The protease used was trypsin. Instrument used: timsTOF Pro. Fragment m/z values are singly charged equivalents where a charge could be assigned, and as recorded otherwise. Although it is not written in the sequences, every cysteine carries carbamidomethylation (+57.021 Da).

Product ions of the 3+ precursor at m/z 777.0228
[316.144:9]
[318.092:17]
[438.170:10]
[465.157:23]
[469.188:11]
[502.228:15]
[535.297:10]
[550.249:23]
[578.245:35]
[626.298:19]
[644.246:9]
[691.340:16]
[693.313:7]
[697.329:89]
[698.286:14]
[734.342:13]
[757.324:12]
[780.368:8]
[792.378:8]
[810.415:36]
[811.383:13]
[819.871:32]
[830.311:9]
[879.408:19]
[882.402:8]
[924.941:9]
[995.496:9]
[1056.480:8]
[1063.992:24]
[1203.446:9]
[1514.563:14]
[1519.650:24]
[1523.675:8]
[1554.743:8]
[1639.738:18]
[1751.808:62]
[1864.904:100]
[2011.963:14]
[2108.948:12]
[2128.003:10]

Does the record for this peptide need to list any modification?
Modifications to report: none.

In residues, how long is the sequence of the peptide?
It has 21 residues.

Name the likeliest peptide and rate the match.
SDDFLLGNHGYDNALAEMHPI
Match probability: 99%
Alternative assignments: nothing close

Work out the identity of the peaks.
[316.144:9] unassigned
[318.092:17] b3
[438.170:10] unassigned
[465.157:23] b4
[469.188:11] internal AEMH
[502.228:15] unassigned
[535.297:10] unassigned
[550.249:23] a5
[578.245:35] b5
[626.298:19] y5
[644.246:9] unassigned
[691.340:16] b6
[693.313:7] unassigned
[697.329:89] y6
[698.286:14] unassigned
[734.342:13] y13^2
[757.324:12] unassigned
[780.368:8] unassigned
[792.378:8] unassigned
[810.415:36] y7
[811.383:13] unassigned
[819.871:32] y15^2
[830.311:9] unassigned
[879.408:19] unassigned
[882.402:8] unassigned
[924.941:9] unassigned
[995.496:9] y9
[1056.480:8] b10
[1063.992:24] y19^2
[1203.446:9] unassigned
[1514.563:14] unassigned
[1519.650:24] b14
[1523.675:8] unassigned
[1554.743:8] unassigned
[1639.738:18] unassigned
[1751.808:62] y16
[1864.904:100] y17
[2011.963:14] y18
[2108.948:12] y19-18
[2128.003:10] unassigned